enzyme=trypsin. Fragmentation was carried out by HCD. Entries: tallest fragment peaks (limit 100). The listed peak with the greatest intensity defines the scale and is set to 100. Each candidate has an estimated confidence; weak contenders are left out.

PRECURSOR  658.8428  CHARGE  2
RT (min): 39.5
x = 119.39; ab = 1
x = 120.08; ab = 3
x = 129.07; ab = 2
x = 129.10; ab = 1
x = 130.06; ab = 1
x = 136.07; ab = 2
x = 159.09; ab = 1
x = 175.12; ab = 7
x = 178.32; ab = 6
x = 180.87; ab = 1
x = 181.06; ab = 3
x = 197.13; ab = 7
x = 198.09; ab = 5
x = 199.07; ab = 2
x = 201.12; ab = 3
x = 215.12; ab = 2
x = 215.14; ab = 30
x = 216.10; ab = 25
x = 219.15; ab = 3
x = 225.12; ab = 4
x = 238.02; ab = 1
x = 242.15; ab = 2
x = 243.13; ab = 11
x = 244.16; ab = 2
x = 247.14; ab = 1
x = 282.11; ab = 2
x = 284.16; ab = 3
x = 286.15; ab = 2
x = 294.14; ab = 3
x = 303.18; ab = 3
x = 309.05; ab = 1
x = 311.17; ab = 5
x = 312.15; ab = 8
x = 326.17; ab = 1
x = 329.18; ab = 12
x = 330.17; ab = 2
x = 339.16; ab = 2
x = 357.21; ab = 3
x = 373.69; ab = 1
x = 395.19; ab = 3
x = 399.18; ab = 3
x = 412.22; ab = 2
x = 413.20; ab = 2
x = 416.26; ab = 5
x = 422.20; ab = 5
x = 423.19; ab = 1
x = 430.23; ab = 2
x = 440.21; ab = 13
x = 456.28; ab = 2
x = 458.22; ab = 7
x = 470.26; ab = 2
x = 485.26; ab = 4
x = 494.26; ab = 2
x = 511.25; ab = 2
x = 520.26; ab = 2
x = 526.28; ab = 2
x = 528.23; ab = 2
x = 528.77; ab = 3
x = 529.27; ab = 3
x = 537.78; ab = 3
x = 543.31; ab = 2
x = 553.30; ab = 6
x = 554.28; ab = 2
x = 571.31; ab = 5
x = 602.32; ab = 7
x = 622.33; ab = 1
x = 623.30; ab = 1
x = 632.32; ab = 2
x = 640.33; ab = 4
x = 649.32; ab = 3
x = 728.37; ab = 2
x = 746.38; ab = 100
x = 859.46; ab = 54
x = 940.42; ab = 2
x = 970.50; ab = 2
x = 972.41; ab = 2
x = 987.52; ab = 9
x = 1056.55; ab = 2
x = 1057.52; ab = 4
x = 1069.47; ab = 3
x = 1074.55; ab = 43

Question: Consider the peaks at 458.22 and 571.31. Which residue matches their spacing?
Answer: The gap is 113.09, which matches leucine or isoleucine (L/I), residue mass 113.08.

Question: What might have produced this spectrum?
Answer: EISQLSGGELQR (confidence 0.99)

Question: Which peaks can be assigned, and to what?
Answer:
m/z 175.12: y1
m/z 198.09: int. SQ-H2O
m/z 201.12: int. IS
m/z 215.14: a2
m/z 216.10: int. SQ
m/z 225.12: b2-H2O
m/z 242.15: int. QL
m/z 243.13: b2
m/z 286.15: y2-NH3
m/z 303.18: y2
m/z 311.17: int. ISQ-H2O
m/z 312.15: b3-H2O
m/z 329.18: int. ISQ
m/z 330.17: b3
m/z 373.69: y7 2+
m/z 416.26: y3
m/z 430.23: y8 2+
m/z 440.21: b4-H2O
m/z 458.22: b4
m/z 485.26: y9-H2O 2+
m/z 494.26: y9 2+
m/z 528.77: y10-H2O 2+
m/z 529.27: y10-NH3 2+
m/z 537.78: y10 2+
m/z 543.31: a5
m/z 553.30: b5-H2O
m/z 554.28: b5-NH3
m/z 571.31: b5
m/z 602.32: y5
m/z 640.33: b6-H2O
m/z 728.37: y7-H2O
m/z 746.38: y7
m/z 859.46: y8
m/z 970.50: y9-NH3
m/z 987.52: y9
m/z 1056.55: y10-H2O
m/z 1057.52: y10-NH3
m/z 1074.55: y10

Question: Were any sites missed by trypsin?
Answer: No, none.

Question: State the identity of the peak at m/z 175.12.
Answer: The ion at m/z 175.12 is y1, corresponding to the last residue (R), charge 1+.

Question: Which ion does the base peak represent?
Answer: mz=746.38; ion=y7; description=the last 7 residues (SGGELQR), charge 1+